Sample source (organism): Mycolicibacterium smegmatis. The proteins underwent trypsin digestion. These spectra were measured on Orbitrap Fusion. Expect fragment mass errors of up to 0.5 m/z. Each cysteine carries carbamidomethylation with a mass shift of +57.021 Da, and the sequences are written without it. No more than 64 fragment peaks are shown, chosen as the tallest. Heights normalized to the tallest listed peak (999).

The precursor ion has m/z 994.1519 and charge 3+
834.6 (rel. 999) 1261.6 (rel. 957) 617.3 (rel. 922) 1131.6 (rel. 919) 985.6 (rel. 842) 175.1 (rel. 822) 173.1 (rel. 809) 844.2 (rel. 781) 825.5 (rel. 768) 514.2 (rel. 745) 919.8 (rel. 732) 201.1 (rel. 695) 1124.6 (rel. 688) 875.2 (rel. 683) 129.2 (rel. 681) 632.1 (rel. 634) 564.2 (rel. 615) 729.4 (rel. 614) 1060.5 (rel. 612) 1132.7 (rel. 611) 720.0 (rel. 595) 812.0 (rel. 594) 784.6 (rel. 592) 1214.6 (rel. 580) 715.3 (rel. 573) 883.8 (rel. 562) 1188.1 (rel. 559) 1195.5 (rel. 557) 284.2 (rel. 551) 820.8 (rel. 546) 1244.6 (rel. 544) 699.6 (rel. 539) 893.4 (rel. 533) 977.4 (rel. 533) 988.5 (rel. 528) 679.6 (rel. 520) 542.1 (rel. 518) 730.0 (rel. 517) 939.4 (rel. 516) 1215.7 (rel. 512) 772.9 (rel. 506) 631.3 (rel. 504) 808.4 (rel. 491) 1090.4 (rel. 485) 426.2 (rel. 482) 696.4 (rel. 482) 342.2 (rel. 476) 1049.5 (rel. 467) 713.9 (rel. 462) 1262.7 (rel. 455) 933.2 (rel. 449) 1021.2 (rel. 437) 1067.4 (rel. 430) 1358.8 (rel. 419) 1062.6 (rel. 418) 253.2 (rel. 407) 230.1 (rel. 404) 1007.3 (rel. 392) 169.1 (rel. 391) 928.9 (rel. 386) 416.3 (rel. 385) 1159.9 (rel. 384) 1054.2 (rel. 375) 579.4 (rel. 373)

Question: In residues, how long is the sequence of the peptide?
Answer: 28 residues.

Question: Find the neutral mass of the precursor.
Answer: 2979.434 Da = 3 × (m/z − 1.00728).

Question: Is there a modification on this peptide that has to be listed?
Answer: Yes, it is modified: oxidation on M20.

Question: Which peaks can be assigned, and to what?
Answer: [(173.1, "a2"), (175.1, "y1"), (201.1, "b2"), (564.2, "y4"), (631.3, "b12^2+"), (729.4, "b14^2+"), (772.9, "b15^2+"), (808.4, "b16^2+"), (812.0, "y15^2+"), (844.2, "b17^2+ or b25^3+"), (893.4, "b18^2+ or b26^3+"), (928.9, "y17^2+ or b19^2+"), (977.4, "y8"), (988.5, "parent-H2O^3+"), (1067.4, "b10"), (1124.6, "y9"), (1195.5, "y10"), (1261.6, "b12"), (1262.7, "b12 isotope")]

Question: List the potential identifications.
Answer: TVFGHGYTFGGHPVSAAVAM[Oxidation]ANLDIFER (confidence 99%)

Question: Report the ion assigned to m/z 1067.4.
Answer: The peak at m/z 1067.4 is assigned to b10, which represents the first 10 residues (TVFGHGYTFG), charge 1+.

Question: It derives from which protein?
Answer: Aminotransferase class III (MSMEI_1623, I7F950), residues 322 to 349; number of other genes with the same peptide: 1.